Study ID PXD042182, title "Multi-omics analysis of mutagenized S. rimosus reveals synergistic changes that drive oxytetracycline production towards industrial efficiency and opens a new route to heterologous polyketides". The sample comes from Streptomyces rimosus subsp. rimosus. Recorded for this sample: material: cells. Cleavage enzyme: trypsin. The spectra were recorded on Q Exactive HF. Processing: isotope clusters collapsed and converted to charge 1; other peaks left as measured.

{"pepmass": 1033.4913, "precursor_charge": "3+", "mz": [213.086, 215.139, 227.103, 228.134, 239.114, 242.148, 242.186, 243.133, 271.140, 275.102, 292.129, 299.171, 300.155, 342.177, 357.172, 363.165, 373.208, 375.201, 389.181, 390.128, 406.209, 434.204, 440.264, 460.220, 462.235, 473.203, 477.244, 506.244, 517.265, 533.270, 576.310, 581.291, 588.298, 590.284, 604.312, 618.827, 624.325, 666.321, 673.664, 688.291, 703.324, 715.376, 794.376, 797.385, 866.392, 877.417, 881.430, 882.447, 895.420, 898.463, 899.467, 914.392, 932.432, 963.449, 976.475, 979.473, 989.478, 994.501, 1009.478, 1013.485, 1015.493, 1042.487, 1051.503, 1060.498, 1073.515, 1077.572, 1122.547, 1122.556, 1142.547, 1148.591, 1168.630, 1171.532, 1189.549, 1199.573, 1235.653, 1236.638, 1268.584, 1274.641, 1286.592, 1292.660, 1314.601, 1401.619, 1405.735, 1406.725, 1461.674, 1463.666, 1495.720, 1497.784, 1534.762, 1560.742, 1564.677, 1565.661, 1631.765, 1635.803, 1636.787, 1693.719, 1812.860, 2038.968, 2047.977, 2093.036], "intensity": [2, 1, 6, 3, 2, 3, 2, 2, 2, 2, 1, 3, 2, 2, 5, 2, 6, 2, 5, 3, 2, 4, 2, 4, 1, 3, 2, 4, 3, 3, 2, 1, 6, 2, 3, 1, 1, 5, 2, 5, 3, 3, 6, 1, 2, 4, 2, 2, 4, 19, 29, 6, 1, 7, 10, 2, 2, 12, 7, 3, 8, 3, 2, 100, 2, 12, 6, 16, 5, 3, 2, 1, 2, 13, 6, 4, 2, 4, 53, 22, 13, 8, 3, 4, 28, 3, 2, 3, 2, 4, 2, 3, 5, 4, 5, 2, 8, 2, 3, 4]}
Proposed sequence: IAGDTHAQTVQLGIEYDPEPPYDAGSPEK
P(correct): 0.99
Next best: none in contention
Mods: none; Chemical formula: C136H204N34O49; Theoretical neutral mass: 3097.4516 Da; Precursor error: +0.1 ppm; Matched intensity: 56%; Backbone bonds with an ion: 21 of 28; Organism: Streptomyces rimosus; Precursor neutral mass: 3097.452 Da; Residues whose order the peaks leave open: I1-G3, T5-A7, G25-S26, P27-K29
Annotated peaks:
373.208	y3
517.265	y5
588.298	y6
703.324	y7
866.392	y8
963.449	y9
1060.498	y10
1189.549	y11
1286.592	y12
1401.619	y13
1564.677	y14
1693.719	y15
932.432	y17++
242.148	b3
357.172	b4
666.321	b7
794.376	b8
895.420	b9
994.501	b10
1122.556	b11
1235.653	b12
1292.660	b13
1405.735	b14
1534.762	b15
1812.860	b17
2038.968	b19
1042.487	y10-H2O
1171.532	y11-H2O
1268.584	y12-H2O
389.181	b8-NH3++
877.417	b9-H2O
976.475	b10-H2O
1274.641	b13-H2O
213.086	DP internal
215.139	IE-CO internal
227.103	PE internal
228.134	VQ internal
239.114	TH internal
243.133	IE internal
299.171	QLG internal
300.155	GIE internal
473.203	PPYD internal